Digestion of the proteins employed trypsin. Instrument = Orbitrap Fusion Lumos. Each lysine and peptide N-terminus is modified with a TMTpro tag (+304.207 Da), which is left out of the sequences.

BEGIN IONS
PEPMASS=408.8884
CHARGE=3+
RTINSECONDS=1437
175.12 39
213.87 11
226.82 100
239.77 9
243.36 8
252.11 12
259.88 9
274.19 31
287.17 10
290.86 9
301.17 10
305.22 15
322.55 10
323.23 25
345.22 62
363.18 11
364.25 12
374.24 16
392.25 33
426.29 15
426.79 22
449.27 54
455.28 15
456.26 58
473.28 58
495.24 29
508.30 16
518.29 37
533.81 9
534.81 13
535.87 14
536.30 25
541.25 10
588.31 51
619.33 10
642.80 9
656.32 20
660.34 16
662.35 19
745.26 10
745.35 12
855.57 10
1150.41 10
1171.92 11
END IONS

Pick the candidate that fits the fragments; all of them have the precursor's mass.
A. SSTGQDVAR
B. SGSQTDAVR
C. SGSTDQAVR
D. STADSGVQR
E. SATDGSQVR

The answer is SGSTDQAVR, option C. Matched fragment ions of the b and y series: 4 for A, 6 for B, 8 for C, 2 for D and 3 for E.

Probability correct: 99%
Explained peaks:
mz,ion
175.12,y(1)
274.19,y(2)
345.22,y(3)
473.28,y(4)
588.31,y(5)
392.25,b(1)
449.27,b(2)
536.30,b(3)
455.28,y(4)-H2O
456.26,y(4)-NH3
518.29,b(3)-H2O
619.33,b(4)-H2O
364.25,a(1)
508.30,a(3)
305.22,cleaved tag